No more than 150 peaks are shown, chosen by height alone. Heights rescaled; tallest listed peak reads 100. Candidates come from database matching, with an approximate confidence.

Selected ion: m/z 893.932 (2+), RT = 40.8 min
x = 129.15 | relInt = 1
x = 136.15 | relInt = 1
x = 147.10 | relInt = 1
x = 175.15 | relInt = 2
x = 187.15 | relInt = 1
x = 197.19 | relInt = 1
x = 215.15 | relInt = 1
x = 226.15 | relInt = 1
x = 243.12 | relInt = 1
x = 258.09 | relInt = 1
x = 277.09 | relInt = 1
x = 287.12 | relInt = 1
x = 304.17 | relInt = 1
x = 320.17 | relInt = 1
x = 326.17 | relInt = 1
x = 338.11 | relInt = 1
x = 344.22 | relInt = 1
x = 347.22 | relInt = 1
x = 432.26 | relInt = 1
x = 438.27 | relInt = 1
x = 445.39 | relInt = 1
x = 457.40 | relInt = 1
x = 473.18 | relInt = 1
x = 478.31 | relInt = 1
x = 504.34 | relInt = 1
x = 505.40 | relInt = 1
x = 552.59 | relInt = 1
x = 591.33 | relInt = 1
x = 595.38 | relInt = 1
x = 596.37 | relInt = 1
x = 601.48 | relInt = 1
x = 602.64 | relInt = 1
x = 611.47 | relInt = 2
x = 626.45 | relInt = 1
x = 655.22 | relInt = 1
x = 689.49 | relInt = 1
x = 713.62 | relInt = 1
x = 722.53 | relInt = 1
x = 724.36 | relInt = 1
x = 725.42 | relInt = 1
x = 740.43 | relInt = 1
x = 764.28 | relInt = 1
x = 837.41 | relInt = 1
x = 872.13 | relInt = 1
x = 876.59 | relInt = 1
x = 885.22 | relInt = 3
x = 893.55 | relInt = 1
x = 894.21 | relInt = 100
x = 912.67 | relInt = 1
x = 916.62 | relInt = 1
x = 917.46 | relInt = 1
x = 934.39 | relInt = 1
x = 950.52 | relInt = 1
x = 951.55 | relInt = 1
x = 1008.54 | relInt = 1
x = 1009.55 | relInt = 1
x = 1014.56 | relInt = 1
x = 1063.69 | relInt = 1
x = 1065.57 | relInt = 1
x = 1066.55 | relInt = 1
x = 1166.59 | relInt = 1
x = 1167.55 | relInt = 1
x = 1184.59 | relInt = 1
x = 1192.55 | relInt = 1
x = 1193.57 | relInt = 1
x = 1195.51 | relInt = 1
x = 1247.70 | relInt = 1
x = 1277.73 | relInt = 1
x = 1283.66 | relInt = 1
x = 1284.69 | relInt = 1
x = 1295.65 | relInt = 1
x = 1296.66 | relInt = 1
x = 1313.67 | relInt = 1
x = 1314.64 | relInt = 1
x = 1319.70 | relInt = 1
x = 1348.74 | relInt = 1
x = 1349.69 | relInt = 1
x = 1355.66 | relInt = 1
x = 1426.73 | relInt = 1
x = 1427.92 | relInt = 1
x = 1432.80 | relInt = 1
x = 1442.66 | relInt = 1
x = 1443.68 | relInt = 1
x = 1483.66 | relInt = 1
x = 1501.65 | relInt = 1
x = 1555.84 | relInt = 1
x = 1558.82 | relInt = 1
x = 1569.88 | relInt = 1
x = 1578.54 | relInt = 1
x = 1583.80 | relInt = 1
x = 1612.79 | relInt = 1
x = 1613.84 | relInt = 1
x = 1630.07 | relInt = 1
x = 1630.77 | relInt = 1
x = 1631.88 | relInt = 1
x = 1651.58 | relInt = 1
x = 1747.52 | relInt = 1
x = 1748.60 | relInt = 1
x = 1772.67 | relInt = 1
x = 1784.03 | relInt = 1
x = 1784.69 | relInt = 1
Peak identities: y1 at 175.15; y2-NH3 at 287.12; y2 at 304.17; b3-H2O at 320.17; b3 at 338.11; y3 at 432.26; y4 at 595.38; y4 M+1 at 596.37; y9 2+ at 611.47; b6 at 722.53; y5 at 724.36; y5 M+1 at 725.42; precursor-H2O 2+ at 885.22; b9 at 1063.69; y8 at 1065.57; y8 M+1 at 1066.55; b10 at 1192.55; b10 M+1 at 1193.57; y10-NH3 at 1319.70; b11 at 1355.66; b12 at 1483.66; b13 at 1612.79; b13 M+1 at 1613.84
First choice: YSSLDRDLIEYQER
ID confidence: high, 99%
Mods: none; Elemental formula: C77H119N21O28; Intensity explained: 10%; Cleavages seen: 8 of 13; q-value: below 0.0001; From protein: DENN domain-containing protein 2A (Dennd2a, Q8C4S8); Position in protein: 542-555; Organism: Mus musculus; Precursor neutral mass: 1785.849 Da

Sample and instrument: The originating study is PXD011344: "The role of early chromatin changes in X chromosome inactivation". The sample is from Mus musculus. Protease: trypsin. Instrument: Orbitrap Fusion (fragmentation by HCD). MS2 resolution: low (0.5 m/z tolerance).